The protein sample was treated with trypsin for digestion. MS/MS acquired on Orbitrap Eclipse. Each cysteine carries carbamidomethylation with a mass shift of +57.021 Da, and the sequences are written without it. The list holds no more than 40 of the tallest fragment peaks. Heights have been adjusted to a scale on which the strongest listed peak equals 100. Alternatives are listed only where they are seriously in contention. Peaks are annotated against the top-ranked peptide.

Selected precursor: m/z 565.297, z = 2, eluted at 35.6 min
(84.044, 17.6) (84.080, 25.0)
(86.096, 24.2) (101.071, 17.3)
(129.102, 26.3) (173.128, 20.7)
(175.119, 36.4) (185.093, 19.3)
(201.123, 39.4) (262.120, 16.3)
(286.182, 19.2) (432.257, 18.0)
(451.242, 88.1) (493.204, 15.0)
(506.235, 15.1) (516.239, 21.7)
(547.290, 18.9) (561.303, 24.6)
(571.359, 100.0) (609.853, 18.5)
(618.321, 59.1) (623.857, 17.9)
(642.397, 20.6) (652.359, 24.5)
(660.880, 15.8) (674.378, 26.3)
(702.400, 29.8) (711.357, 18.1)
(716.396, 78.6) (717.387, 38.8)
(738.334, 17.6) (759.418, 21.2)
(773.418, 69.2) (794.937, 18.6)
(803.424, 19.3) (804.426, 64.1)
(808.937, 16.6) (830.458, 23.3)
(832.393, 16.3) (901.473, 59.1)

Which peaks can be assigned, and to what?
175.119 -> y1 +R, 547.290 -> y5, 618.321 -> y6 +A, 717.387 -> y7 +V, 804.426 -> y8 +S, 901.473 -> y9 +P, 451.242 -> y9++, 201.123 -> a2, 84.044 -> E-H2O immonium

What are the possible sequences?
EVPSVAGDVTR
Reliability: 0.98